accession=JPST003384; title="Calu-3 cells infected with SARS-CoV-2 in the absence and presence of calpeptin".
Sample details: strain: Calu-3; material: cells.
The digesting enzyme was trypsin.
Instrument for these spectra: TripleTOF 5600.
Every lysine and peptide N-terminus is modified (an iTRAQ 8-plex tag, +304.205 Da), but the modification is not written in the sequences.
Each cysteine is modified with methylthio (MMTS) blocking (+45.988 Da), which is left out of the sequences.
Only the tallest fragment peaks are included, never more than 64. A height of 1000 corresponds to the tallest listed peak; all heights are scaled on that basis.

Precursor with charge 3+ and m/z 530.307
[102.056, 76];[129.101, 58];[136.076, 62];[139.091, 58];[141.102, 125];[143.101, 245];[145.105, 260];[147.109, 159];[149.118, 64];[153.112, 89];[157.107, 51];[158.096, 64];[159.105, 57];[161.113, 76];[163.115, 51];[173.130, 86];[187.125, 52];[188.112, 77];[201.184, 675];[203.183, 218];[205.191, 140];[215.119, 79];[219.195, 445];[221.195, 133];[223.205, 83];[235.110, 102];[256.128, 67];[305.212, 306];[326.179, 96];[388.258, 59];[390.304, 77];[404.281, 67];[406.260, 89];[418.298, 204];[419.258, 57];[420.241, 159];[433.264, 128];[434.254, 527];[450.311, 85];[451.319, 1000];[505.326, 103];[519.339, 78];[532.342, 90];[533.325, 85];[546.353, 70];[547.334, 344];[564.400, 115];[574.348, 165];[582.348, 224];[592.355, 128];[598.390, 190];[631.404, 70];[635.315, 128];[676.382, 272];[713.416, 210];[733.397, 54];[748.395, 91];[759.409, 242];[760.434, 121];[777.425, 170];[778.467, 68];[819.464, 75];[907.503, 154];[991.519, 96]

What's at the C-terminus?
K (lysine).

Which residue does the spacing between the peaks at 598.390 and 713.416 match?
Between the peaks lies a gap of 115.026, matching aspartate (D), for which the residue mass is 115.027.

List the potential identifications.
ELETVDFK
Chance of being right: 0.99
Next best: none close

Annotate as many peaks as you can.
102.056: imm E | 305.212: intact tag | 406.260: a1+ | 434.254: b1+ | 451.319: y1+ | 519.339: a2+ | 547.334: b2+ | 598.390: y2+ | 676.382: b3+ | 713.416: y3+ | 759.409: b4-H2O+ | 777.425: b4+ | 991.519: b6+

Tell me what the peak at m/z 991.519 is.
The ion b6+ accounts for m/z 991.519: the first 6 residues (ELETVD), charge 1+.

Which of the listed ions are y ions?
y1, y2 and y3.

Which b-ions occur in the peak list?
b1, b2, b3, b4 and b6.